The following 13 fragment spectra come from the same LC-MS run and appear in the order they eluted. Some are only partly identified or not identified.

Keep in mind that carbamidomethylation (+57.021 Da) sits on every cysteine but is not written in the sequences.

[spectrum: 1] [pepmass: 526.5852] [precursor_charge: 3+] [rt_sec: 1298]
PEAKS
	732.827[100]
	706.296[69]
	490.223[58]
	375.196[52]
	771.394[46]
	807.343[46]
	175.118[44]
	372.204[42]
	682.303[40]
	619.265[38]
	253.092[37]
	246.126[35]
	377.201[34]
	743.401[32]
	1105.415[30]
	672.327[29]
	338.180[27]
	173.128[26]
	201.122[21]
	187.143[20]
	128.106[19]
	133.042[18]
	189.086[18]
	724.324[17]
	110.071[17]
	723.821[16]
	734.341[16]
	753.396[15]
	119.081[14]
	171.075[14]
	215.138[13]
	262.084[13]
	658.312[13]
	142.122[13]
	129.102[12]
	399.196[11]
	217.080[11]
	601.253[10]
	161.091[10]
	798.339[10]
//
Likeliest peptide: ITERDGVTSEDAER (confident)
Monoisotopic mass: 1576.7329 Da | Source protein: Bifunctional coenzyme A synthase (COASY, A0A671YIP6) | Residues: 490-503 | Measured neutral mass: 1576.734 Da
What each peak is: 175.118 [y1]; 375.196 [y3]; 490.223 [y4]; 619.265 [y5]; 706.296 [y6]; 807.343 [y7]; 682.303 [y12^2]; 732.827 [y13^2]; 215.138 [b2]; 672.327 [b6]; 771.394 [b7]; 601.253 [y5-H2O]; 723.821 [y13-H2O^2]; 187.143 [a2]; 743.401 [a7]; 161.091 [int(TS-CO)]; 171.075 [int(TS-H2O)]; 173.128 [int(VT-CO)]; 189.086 [int(TS)]; 201.122 [int(VT)]; 217.080 [int(SE)]; 724.324 [y13-H2O^2 13C]

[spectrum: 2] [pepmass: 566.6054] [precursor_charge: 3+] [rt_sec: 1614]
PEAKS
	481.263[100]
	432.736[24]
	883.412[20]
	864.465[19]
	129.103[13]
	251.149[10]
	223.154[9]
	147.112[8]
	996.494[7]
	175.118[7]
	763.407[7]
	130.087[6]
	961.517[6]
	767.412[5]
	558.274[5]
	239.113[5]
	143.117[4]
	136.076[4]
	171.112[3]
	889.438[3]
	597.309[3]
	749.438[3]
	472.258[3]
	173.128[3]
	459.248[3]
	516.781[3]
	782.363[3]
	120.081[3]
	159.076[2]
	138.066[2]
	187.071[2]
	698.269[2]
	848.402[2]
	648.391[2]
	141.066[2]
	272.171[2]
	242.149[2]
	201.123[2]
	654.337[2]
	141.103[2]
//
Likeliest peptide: HTEGSADNHTTLSSLK (fairly confident)
Monoisotopic mass: 1696.8016 Da | Source protein: Crystallin beta-gamma domain containing 1a (crybg1a, A0A671W128) | Residues: 167-182 | Measured neutral mass: 1696.794 Da
What each peak is: 147.112 [y1]; 648.391 [y6]; 749.438 [y7]; 239.113 [b2]; 698.269 [b7]; 129.103 [y1-H2O]; 130.087 [y1-NH3]

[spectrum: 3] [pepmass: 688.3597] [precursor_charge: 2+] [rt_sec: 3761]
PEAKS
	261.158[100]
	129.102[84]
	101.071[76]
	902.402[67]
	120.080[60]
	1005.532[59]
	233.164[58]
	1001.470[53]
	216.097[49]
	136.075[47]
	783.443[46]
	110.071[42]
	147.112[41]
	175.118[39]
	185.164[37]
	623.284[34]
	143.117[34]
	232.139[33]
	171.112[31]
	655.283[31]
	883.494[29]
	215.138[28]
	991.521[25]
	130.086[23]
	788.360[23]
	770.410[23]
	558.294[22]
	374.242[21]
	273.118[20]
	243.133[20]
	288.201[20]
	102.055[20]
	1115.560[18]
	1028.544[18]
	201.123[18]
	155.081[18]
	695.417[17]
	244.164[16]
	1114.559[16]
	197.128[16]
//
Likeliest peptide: FLIVNAQQNDGR at M+1 (fairly confident)
Monoisotopic mass: 1373.7052 Da | Measured neutral mass: 1374.705 Da (M+1 peak)
What each peak is: 175.118 [y1]; 232.139 [y2]; 788.360 [y7]; 902.402 [y8]; 1001.470 [y9]; 1114.559 [y10]; 261.158 [b2]; 374.242 [b3]; 1028.544 [b9]; 233.164 [a2]; 101.071 [imm. Q]; 120.080 [imm. F]; 1115.560 [y10 13C]

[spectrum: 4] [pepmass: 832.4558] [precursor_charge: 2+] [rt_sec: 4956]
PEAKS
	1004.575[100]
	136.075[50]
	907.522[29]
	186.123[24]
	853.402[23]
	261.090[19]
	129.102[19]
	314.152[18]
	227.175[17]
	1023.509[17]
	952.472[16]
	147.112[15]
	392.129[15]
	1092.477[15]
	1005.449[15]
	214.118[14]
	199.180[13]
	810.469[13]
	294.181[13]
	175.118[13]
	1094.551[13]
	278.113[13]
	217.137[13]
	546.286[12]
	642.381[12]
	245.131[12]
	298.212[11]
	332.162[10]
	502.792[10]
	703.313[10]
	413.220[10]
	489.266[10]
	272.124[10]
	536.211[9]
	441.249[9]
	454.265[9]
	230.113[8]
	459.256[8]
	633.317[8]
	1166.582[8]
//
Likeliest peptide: MLSVTQPPPAPEVVAK (fairly confident)
Monoisotopic mass: 1662.9015 Da | Source protein: FERM domain containing kindlin 3b (FERMT3, A0A671WZX9) | Residues: 195-210 | Measured neutral mass: 1662.897 Da
What each peak is: 147.112 [y1]; 642.381 [y6]; 810.469 [y8]; 907.522 [y9]; 454.265 [y9^2]; 1004.575 [y10]; 502.792 [y10^2]; 245.131 [b2]; 332.162 [b3]; 129.102 [y1-H2O]; 314.152 [b3-H2O]; 413.220 [b4-H2O]; 217.137 [a2]

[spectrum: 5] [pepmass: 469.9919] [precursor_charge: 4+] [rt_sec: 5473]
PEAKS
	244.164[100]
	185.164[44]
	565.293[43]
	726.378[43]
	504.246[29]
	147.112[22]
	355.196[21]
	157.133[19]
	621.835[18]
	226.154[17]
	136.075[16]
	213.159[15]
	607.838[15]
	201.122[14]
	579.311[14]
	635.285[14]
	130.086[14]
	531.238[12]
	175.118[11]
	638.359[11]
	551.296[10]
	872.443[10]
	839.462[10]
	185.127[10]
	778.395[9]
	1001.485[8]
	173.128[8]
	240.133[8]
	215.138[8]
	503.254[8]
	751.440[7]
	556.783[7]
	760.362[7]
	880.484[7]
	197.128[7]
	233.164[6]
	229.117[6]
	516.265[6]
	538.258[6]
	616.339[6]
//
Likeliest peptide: KEASDLLRSELMMEPK (fairly confident)
Monoisotopic mass: 1875.9434 Da | Source protein: EF-hand domain-containing protein (A0A671W847) | Residues: 31-46 | Measured neutral mass: 1875.938 Da
What each peak is: 147.112 [y1]; 244.164 [y2]; 504.246 [y4]; 635.285 [y5]; 531.238 [b5]; 565.293 [b10^2]; 621.835 [b11^2]; 130.086 [y1-NH3]; 226.154 [y2-H2O]; 355.196 [y3-H2O]; 240.133 [b2-H2O]; 556.783 [b10-NH3^2]; 201.122 [int(DL-CO)]; 229.117 [int(DL)]

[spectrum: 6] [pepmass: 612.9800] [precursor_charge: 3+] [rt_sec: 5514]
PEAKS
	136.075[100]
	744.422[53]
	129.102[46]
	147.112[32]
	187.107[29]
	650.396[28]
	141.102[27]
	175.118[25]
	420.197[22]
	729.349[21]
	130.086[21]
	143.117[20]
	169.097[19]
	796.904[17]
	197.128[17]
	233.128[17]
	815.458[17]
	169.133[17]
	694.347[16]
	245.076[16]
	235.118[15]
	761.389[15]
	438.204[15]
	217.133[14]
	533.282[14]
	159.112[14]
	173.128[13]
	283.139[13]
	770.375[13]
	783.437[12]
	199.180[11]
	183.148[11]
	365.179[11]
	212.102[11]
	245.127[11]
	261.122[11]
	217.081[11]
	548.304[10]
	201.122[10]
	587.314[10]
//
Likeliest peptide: FPASFFSTHAPVAQTTK (fairly confident)
Monoisotopic mass: 1835.9206 Da | Source protein: Calpain-1 catalytic subunit-like (LOC115565931, A0A671WT99) | Residues: 442-458 | Measured neutral mass: 1835.918 Da
What each peak is: 147.112 [y1]; 548.304 [y5]; 744.422 [y7]; 815.458 [y8]; 761.389 [y14^2]; 796.904 [y15^2]; 245.127 [b2]; 129.102 [y1-H2O]; 130.086 [y1-NH3]; 217.133 [a2]

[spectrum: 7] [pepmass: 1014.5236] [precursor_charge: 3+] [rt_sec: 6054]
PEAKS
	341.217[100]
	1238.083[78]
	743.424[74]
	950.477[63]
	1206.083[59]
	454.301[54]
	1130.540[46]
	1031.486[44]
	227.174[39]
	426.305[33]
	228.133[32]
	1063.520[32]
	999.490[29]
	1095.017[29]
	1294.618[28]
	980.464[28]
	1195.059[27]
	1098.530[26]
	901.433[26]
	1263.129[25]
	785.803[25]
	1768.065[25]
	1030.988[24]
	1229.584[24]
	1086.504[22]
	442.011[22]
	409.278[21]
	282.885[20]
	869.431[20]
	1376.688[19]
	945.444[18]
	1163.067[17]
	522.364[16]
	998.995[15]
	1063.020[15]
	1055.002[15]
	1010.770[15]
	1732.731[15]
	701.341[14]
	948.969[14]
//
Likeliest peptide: LLNLLSQAQTASGPM(+15.99)VEQASQDGRGQAVR (fairly confident)
Monoisotopic mass: 3040.5360 Da | Source protein: Apolipoprotein A-II (apoa2, A0A671WM58) | Residues: 77-105 | Measured neutral mass: 3040.549 Da
What each peak is: 743.424 [y7]; 701.341 [y13^2]; 901.433 [y17^2]; 980.464 [y19^2]; 1030.988 [y20^2]; 1095.017 [y21^2]; 1130.540 [y22^2]; 1238.083 [y24^2]; 1294.618 [y25^2]; 227.174 [b2]; 341.217 [b3]; 454.301 [b4]; 869.431 [y17-CH4SO^2]; 998.995 [y20-CH4SO^2]; 1063.020 [y21-CH4SO^2]; 1086.504 [y21-NH3^2]; 1098.530 [y22-CH4SO^2]; 1206.083 [y24-CH4SO^2]; 426.305 [a4]; 228.133 [int(LN)]; 999.490 [y20-CH4SO^2 13C]; 1031.486 [y20^2 13C]; 1063.520 [y21-CH4SO^2 13C]

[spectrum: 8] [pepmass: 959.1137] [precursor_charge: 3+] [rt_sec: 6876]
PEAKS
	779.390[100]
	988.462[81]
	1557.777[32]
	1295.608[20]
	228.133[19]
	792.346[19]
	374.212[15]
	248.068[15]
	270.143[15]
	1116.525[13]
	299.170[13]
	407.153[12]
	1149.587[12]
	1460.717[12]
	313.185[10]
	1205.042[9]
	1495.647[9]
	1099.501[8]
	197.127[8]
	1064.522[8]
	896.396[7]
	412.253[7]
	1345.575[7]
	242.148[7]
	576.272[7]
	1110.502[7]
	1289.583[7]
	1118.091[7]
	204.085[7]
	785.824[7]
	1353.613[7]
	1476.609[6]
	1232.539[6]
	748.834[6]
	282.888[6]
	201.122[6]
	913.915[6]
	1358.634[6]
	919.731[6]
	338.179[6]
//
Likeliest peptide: AVGALMNMVYHGNCQLQPVSESDGAAR (fairly confident)
Monoisotopic mass: 2874.3211 Da | Source protein: Probable cysteine--tRNA ligase, mitochondrial (cars2, A0A671U8D0) | Residues: 434-460 | Measured neutral mass: 2874.319 Da
What each peak is: 374.212 [y4]; 576.272 [y6]; 792.346 [y8]; 988.462 [y10]; 1116.525 [y11]; 1232.539 [y22^2]; 228.133 [b3]; 299.170 [b4]; 412.253 [b5]; 1358.634 [b13]; 1099.501 [y11-NH3]; 242.148 [int(GAL)]

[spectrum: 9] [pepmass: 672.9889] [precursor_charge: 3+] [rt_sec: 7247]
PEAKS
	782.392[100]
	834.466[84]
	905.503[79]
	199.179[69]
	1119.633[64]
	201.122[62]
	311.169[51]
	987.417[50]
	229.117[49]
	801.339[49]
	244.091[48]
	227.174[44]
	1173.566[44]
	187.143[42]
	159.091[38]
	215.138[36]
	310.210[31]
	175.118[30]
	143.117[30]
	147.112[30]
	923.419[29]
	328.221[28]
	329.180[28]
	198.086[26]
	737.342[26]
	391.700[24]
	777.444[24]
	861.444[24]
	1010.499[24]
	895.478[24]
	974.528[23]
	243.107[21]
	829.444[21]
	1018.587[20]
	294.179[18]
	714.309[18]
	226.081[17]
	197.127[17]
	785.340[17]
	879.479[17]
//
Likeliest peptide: VEMENQIYDIPEHLMR (fairly confident)
Monoisotopic mass: 2015.9445 Da | Source protein: Hexokinase-2 (hk2, A0A671Y8X4) | Residues: 105-120 | Measured neutral mass: 2015.945 Da
What each peak is: 175.118 [y1]; 782.392 [y6]; 391.700 [y6^2]; 895.478 [y7]; 1010.499 [y8]; 1173.566 [y9]; 229.117 [b2]; 201.122 [a2]
Looks chimeric with: IITLAGPTTAIFK (2+), giving 147.112 [y1]; 227.174 [b2]; 294.179 [y2]; 328.221 [b3]; 777.444 [y7]; 834.466 [y8]; 905.503 [y9]; 1018.587 [y10]; 1119.633 [y11]

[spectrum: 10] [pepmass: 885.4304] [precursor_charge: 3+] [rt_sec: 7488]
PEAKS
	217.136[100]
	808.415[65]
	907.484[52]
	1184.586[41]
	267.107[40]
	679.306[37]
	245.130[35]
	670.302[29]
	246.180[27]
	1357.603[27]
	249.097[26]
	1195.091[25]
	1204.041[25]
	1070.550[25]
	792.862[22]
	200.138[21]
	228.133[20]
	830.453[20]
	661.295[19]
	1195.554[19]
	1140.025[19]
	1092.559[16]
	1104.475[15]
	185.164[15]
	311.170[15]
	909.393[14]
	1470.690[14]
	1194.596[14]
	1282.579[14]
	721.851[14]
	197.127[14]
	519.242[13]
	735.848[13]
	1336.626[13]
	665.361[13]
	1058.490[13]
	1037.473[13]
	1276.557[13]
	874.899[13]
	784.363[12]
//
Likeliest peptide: EHGFVREEATGSGINYVGNYLDVK (fairly confident)
Monoisotopic mass: 2653.2772 Da | Source protein: DELTA-sagatoxin-Srs1a-like (apnl, A0A671XUX8) | Residues: 135-158 | Measured neutral mass: 2653.269 Da
What each peak is: 246.180 [y2]; 808.415 [y7]; 907.484 [y8]; 1070.550 [y9]; 1184.586 [y10]; 1194.596 [y22^2]; 267.107 [b2]; 1357.603 [b13]; 679.306 [b13^2]; 1470.690 [b14]; 735.848 [b14^2]; 792.862 [b15^2]; 249.097 [b2-H2O]; 1037.473 [b9-H2O]; 519.242 [b9-H2O^2]; 1195.554 [b11-H2O]; 1282.579 [b12-H2O]; 670.302 [b13-H2O^2]; 784.363 [b15-NH3^2]; 200.138 [int(IN-CO)]; 228.133 [int(IN)]; 1195.091 [y22^2 13C]

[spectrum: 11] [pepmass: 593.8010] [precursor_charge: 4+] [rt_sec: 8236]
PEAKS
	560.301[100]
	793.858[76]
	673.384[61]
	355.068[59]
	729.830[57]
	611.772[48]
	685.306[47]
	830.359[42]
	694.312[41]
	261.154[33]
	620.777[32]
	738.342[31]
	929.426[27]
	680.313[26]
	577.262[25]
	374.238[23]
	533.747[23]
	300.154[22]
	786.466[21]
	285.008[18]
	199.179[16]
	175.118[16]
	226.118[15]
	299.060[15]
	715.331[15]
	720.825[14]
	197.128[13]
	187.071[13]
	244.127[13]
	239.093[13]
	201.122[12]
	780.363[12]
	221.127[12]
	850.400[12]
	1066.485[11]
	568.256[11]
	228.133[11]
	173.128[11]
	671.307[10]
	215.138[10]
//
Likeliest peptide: TRDVQDDVHSSFAQLLGELNK (confident)
Monoisotopic mass: 2371.1768 Da | Source protein: Serpin B6 (LOC115569725, A0A671Z396) | Residues: 104-124 | Measured neutral mass: 2371.175 Da
What each peak is: 261.154 [y2]; 374.238 [y3]; 560.301 [y5]; 673.384 [y6]; 786.466 [y7]; 715.331 [b6]; 830.359 [b7]; 929.426 [b8]; 1066.485 [b9]; 533.747 [b9^2]; 577.262 [b10^2]; 620.777 [b11^2]; 694.312 [b12^2]; 729.830 [b13^2]; 793.858 [b14^2]; 850.400 [b15^2]; 244.127 [y2-NH3]; 568.256 [b10-H2O^2]; 611.772 [b11-H2O^2]; 685.306 [b12-H2O^2]; 720.825 [b13-H2O^2]; 187.071 [int(GE)]; 228.133 [int(VQ)]; 300.154 [int(LGE)]

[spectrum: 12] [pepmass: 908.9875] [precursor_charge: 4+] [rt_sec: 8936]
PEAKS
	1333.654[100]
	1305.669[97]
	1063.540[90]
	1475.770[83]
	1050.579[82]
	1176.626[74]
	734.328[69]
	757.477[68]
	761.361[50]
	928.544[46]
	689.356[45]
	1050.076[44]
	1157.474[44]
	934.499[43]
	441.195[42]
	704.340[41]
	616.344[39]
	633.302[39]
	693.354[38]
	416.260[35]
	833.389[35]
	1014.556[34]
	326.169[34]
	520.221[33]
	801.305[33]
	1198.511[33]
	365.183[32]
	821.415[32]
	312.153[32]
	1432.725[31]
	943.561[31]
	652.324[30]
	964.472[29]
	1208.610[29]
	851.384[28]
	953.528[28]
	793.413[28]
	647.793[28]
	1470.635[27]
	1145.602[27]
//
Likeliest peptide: ETVPEVDPNAQLLQPPPPINPLDTNWPLLTVSK (tentative)
Measured neutral mass: 3631.921 Da
What each peak is: 757.477 [y7]; 943.561 [y8]; 1050.076 [y19^2]; 312.153 [b3-H2O]; 1050.579 [y19^2 13C]

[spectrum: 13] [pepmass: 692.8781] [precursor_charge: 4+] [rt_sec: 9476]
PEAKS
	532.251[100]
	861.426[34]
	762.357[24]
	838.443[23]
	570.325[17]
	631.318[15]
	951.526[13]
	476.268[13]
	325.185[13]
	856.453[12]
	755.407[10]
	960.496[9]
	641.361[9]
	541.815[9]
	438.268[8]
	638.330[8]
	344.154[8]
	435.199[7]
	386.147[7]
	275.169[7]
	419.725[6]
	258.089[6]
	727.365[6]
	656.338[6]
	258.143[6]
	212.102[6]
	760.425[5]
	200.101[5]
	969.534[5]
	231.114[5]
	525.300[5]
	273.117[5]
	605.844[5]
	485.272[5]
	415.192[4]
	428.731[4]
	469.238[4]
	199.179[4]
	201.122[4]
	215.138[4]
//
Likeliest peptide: NPLLSMVTLLGAAIATGNAVVMVPCQK (confident)
Monoisotopic mass: 2767.4798 Da | Source protein: Aldehyde dehydrogenase 16 family, member A1 (aldh16a1, A0A671X9Q7) | Residues: 662-688 | Measured neutral mass: 2767.483 Da
What each peak is: 275.169 [y2]; 435.199 [y3]; 532.251 [y4]; 631.318 [y5]; 762.357 [y6]; 861.426 [y7]; 960.496 [y8]; 212.102 [b2]; 325.185 [b3]; 438.268 [b4]; 525.300 [b5]; 656.338 [b6]; 755.407 [b7]; 856.453 [b8]; 969.534 [b9]; 258.143 [y2-NH3]; 638.330 [b6-H2O]; 838.443 [b8-H2O]; 951.526 [b9-H2O]; 200.101 [int(GAA)]; 201.122 [int(LS)]; 215.138 [int(TL)]; 231.114 [int(MV)]; 258.089 [int(PC)]; 273.117 [int(TGN)]; 344.154 [int(ATGN)]; 386.147 [int(PCQ)]; 641.361 [int(PLLSMV)]

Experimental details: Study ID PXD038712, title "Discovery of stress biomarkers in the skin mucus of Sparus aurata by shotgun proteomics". organism=Sparus aurata. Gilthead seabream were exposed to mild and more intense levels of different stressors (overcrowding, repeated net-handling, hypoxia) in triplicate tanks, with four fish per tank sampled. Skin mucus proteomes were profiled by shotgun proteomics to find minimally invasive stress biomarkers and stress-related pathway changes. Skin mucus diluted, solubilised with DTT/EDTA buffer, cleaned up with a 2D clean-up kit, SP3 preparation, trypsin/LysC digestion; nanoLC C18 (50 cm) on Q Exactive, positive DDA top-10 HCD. Conditions of this sample: material: skin mucus; treatment: hypoxia. The sample was digested using trypsin. For these measurements the instrument was Q Exactive.